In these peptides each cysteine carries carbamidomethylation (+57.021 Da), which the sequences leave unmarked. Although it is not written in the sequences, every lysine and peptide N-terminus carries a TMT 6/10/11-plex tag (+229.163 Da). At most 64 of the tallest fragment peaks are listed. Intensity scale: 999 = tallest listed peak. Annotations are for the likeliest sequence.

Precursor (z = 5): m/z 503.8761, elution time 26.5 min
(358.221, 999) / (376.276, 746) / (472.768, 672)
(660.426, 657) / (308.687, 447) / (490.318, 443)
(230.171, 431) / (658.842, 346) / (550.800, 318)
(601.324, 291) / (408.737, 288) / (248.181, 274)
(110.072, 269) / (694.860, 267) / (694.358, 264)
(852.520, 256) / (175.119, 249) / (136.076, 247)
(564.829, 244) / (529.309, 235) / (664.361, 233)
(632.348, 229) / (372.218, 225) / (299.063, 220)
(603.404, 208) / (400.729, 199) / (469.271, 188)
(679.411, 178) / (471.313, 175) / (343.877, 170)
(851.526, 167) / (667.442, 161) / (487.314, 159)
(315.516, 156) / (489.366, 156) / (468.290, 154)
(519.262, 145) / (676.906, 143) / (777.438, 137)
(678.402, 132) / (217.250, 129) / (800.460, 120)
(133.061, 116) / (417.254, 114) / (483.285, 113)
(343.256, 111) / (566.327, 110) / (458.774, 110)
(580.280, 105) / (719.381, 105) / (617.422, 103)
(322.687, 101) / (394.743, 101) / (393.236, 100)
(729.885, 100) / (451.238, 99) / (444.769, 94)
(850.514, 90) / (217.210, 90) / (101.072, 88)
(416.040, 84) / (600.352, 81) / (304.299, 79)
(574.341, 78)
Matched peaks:
- 175.12: y1
- 451.24: y3
- 580.28: y4
- 469.27: y5++
- 550.80: y6++
- 601.32: y7++
- 658.84: y8++
- 694.36: y9++
- 729.89: y10++
- 566.33: b3
- 679.41: b4
- 408.74: b5++
- 472.77: b6++
- 315.52: b6+++
- 529.31: b7++
- 564.83: b8++
- 600.35: b9++
- 101.07: Imm-Q
- 110.07: Imm-H
- 136.08: Imm-Y
- 230.17: tag ion
- 694.86: y9++ iso1
Ranking:
- AQHLHQLAADTYKEFER: almost certain, 99%
Mods: only the fixed ones | Elemental formula: C107[13C]8H177N29[15N]2O32 | Precursor error: +2.2 ppm | Cleavages seen: 13 of 16 | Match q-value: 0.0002 | Precursor neutral mass: 2514.344 Da

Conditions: organism=Rattus norvegicus. Sample details: material: adenohypophysis; multiplexed conditions: negative control and GnRH (gonadorelin) treated. enzyme=trypsin. Instrument: Q Exactive HF (fragmentation by HCD).